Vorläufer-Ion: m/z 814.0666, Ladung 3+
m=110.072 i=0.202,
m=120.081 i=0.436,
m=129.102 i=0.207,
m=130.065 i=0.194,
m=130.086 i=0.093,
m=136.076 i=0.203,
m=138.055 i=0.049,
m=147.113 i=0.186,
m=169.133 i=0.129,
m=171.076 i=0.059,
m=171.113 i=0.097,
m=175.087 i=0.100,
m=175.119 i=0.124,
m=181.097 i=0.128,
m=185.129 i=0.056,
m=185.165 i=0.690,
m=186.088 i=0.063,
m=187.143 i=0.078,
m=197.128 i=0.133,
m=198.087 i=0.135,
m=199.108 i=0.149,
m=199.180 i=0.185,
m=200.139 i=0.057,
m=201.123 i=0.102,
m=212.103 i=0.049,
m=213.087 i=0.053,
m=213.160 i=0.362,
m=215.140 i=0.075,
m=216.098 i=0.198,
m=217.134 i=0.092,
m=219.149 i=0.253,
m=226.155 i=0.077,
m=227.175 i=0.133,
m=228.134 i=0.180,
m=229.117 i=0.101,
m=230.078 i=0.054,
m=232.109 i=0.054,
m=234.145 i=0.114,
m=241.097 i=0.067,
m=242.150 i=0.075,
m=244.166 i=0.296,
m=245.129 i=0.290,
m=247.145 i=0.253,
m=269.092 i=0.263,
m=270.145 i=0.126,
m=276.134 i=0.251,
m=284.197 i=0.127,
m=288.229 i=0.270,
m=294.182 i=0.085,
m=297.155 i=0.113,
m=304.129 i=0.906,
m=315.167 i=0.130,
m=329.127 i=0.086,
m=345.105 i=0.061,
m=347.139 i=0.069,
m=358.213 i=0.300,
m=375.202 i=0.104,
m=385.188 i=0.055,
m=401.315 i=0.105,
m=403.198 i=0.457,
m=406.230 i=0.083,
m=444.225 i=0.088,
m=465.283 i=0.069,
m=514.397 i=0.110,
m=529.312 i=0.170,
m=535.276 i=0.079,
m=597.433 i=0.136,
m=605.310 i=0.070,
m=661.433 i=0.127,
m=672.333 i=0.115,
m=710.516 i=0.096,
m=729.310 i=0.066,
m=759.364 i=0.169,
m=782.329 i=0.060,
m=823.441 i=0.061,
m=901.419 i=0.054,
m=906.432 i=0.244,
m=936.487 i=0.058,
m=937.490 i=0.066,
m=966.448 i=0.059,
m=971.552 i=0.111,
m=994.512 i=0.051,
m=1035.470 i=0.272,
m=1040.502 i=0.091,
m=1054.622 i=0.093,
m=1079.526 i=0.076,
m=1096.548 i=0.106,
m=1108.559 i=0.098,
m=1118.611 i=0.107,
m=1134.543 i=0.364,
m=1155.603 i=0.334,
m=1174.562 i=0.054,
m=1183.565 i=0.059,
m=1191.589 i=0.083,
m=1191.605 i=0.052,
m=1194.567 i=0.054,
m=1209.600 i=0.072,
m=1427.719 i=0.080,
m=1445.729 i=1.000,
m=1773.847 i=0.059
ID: TW[Oxidation]VFVQSMPTIVEFSHETASK (firm, 99%)
Calculated monoisotopic mass: 2439.1780 Da
Mass error: -0.0 ppm
Explained intensity: 38%
Bonds covered: 12 of 20
Measured neutral mass: 2439.178 Da
Stretches of unproven order: T1-W2, F4-M8, P9-I11, T18-A19
Fragment ions: {"1445.729": "y13", "304.129": "b2", "403.198": "b3", "120.081": "imm F", "1134.543": "y10", "1035.470": "y9", "276.134": "a2", "906.432": "y8", "129.102": "y1-H2O", "110.072": "imm H", "147.113": "y1", "759.364": "y7", "315.167": "internal-VQS", "672.333": "y6", "234.145": "y2", "297.155": "internal-VQS-H2O", "375.202": "a3", "130.086": "y1-NH3", "329.127": "internal-QSM-H2O", "406.230": "y4", "1427.719": "y13-H2O", "535.276": "y5", "347.139": "internal-QSM", "1773.847": "y16-H2O", "385.188": "b3-H2O"}

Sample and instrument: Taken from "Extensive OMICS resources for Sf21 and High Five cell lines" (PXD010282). Organisms in this study: Spodoptera frugiperda and Trichoplusia ni. Experimental condition: strain: Sf21; material: cells; extract: tryptic peptides, high pH reversed-phase prefractionated; method: MaxQuant Andromeda peak list, HCD FTMS. The peptides result from digestion with trypsin. The software merged each recognised isotope cluster into one peak at charge 1.